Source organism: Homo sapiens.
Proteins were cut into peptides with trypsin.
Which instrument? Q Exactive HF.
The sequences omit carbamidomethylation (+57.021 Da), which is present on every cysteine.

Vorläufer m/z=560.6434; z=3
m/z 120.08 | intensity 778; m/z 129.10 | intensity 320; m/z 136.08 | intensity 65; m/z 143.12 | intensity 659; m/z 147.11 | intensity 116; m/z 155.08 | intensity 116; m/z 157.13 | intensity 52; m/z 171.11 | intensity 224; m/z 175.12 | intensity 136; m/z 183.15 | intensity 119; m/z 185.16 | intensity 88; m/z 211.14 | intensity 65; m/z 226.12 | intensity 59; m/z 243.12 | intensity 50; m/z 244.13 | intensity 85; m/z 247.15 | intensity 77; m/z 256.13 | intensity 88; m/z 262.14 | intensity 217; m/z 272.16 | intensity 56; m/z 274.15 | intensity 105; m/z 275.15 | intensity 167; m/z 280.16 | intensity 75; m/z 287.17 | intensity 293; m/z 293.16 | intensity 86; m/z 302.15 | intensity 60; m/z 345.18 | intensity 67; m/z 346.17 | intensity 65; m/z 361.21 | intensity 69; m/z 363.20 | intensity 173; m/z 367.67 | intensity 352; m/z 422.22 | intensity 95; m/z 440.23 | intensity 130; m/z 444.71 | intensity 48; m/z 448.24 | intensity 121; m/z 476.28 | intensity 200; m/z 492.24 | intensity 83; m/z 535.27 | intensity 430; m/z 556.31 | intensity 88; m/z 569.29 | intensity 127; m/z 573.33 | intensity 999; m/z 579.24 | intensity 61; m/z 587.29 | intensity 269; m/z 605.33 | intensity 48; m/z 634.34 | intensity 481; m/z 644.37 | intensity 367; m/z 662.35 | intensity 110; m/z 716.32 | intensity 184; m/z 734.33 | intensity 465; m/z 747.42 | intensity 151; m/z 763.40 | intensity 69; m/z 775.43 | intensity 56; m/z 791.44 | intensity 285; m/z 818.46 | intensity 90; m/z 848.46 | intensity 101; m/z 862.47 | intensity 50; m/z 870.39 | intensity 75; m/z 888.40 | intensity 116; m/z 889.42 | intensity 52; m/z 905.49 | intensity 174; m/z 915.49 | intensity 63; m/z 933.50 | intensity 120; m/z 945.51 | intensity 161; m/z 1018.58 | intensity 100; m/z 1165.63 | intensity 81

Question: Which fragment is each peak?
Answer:
  147.11 y1
  262.14 y2
  361.21 y3
  448.24 y4
  535.27 y5
  634.34 y6
  747.42 y7
  818.46 y8
  905.49 y9
  1018.58 y10
  1165.63 y11
  171.11 b2
  272.16 b3
  662.35 b6
  775.43 b7
  862.47 b8
  933.50 b9
  573.33 b11^2+
  129.10 y1-18
  244.13 y2-18
  915.49 b9-18
  143.12 a2
  345.18 TDK internal
  476.28 KFLS internal
  492.24 TDKF internal
  120.08 imm F

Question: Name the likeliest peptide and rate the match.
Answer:
1) AVTDKFLSAIVSSVDK, 0.90

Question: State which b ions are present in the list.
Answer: b2, b3, b6, b7, b8, b9 and b11.

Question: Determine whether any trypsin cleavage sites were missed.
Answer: The enzyme failed to cut after K5, giving a count of 1.